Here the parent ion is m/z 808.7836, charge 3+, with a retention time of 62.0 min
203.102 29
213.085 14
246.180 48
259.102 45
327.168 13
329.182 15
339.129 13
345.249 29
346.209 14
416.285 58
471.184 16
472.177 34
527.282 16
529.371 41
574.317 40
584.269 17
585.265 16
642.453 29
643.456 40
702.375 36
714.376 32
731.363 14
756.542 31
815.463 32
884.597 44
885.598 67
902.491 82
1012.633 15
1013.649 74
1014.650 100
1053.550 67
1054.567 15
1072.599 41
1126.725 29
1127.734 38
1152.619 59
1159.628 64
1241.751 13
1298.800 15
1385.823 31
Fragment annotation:
346.21	y3
574.32	y5
702.38	y6
815.46	y7
902.49	y8
1072.60	y10
1159.63	y11
714.38	b7
1053.55	b10
527.28	b10^2
1152.62	b11
329.18	y3-NH3
Best candidate: SKGNVIDPLEVISGISLQDLQAK
Reliability: very likely
Mods: none
Chemical formula: C106H182N28O36
Mass error: +0.7 ppm
Explained intensity: 35%
Backbone bonds with an ion: 10 of 22
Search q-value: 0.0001
Species: Toxoplasma gondii
Order taken from the database: S1-D7, P8-E10, G14-I15, D19-L20, Q21-K23

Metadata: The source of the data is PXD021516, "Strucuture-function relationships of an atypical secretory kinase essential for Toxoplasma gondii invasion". Sample species: Toxoplasma gondii GT1. The protease used was trypsin. Instrument used: Q Exactive Plus.